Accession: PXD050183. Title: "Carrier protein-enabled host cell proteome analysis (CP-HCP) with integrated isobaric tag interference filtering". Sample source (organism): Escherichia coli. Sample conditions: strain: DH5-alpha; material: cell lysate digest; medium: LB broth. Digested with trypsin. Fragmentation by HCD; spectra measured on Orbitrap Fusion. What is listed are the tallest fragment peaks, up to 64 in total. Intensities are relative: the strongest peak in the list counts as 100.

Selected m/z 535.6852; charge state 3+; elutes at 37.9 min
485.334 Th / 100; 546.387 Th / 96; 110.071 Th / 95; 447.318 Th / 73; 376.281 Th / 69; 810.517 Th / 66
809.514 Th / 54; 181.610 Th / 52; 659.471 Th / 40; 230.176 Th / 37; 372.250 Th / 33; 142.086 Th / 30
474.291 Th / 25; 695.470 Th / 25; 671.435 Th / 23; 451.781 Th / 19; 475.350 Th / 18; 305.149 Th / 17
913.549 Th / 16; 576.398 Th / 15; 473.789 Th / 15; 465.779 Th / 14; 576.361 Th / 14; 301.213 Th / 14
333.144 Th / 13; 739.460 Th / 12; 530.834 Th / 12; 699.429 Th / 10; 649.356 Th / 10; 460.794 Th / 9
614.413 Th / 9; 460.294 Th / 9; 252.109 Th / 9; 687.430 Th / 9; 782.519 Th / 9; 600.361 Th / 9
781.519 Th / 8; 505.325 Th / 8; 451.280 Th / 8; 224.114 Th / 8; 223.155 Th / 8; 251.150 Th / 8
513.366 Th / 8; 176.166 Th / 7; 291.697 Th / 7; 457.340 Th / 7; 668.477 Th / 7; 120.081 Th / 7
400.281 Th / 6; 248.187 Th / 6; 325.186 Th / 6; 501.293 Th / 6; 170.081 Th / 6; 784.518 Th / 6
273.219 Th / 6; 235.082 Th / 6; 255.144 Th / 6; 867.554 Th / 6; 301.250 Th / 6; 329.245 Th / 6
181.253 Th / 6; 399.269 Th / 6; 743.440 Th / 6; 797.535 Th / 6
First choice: (tmt)-AALPLNHLVAK(tmt) (confidence 99%)
Modified residues: a TMT 6/10/11-plex tag on the N-terminus and a TMT 6/10/11-plex tag on K11; Precursor mass error: +9.8 ppm; Matched intensity: 50%; Cleavages seen: 9 of 10; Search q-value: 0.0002; Source protein: Tryptophan synthase alpha chain (trpA, Q8X7B5); Protein positions: 189-199; Organism: Escherichia coli; Precursor neutral mass: 1604.034 Da
Ions assigned:
* 110.071 = immonium H
* 273.219 = a1
* 301.213 = b1
* 372.250 = b2
* 376.281 = y1
* 447.318 = y2
* 457.340 = a3
* 473.789 = b7^2+
* 485.334 = b3
* 546.387 = y3
* 659.471 = y4
* 695.470 = b5
* 781.519 = a6
* 809.514 = b6